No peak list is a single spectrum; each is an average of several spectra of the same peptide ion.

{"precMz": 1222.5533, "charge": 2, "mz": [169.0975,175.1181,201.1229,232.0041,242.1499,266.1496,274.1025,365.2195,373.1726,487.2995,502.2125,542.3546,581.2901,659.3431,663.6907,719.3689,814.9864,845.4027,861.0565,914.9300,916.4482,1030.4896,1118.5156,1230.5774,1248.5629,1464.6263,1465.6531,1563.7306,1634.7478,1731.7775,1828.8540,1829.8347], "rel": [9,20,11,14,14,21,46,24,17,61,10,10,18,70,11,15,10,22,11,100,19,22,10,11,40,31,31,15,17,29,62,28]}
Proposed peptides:
* SGEVENPPAVTDMSNAADGDLQAR - near certain, 99%
Molecular formula: C98H158N30O41S
Calculated mass: 2443.0921 Da
Share of listed intensity explained: 90%
Bond coverage: 15 of 23
Matched peaks:
914.93  y18++
659.34  y6+
1828.85  y18+
487.30  y4+
274.10  b3+
1248.56  y12+
1464.63  y14+
1465.65  y14+ M+1
1731.78  y17+
1829.83  y18+ M+1
365.22  int(PPAV)
845.40  y8+
1030.49  y10+
266.15  int(PPA)
175.12  y1+
916.45  y9+
581.29  int(PPAVTD)
1634.75  y16+
373.17  b4+
1563.73  y15+
242.15  int(LQ)
1230.58  y12-H2O+
201.12  int(VT)
502.21  b5+
169.10  int(PA)

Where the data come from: Sample from Escherichia coli. Fragmentation was done with HCD.